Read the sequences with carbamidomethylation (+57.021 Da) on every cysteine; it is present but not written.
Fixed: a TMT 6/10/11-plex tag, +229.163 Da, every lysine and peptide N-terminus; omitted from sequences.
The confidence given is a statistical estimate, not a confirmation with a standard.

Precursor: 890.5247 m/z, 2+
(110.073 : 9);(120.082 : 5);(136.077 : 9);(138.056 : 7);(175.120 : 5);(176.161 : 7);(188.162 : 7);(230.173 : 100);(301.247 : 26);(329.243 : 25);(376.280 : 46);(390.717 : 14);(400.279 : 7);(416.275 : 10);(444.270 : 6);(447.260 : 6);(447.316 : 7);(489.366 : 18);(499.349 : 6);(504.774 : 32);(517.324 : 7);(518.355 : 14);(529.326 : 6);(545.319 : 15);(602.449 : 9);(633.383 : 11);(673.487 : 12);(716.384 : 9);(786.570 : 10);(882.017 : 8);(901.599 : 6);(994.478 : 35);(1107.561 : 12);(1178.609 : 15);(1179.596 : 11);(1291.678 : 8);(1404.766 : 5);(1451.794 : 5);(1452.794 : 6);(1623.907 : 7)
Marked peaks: 376.280 is y1 +K; 489.366 is y2 +I; 602.449 is y3 +L; 673.487 is y4 +A; 786.570 is y5 +I; 901.599 is y6 +D; 1451.794 is y11; 329.243 is b1 +V; 416.275 is b2 +S; 545.319 is b3 +E; 716.384 is b5 +GN; 994.478 is b7 +YD; 1107.561 is b8 +I; 1178.609 is b9 +A; 1291.678 is b10 +L; 1404.766 is b11 +I; 301.247 is a1; 517.324 is a3; 882.017 is parent-NH3++; 136.077 is Y immonium; 230.173 is whole tag; 1452.794 is y11 M+1
Peptide call: VSEGNYDIALIK
Confidence: 99%
Close rivals: none found
Modifications: only the fixed ones
Molecular formula: C75[13C]8H136N16[15N]2O24
Calculated monoisotopic mass: 1779.0184 Da
Explained intensity: 71%
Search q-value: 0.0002
Neutral mass: 1779.035 Da

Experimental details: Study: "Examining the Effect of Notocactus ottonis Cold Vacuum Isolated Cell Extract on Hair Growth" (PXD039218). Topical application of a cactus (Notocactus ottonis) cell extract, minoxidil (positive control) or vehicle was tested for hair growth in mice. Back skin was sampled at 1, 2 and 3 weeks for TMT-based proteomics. The enzyme used for digestion was trypsin. MS instrument: Q Exactive | fragmentation: HCD.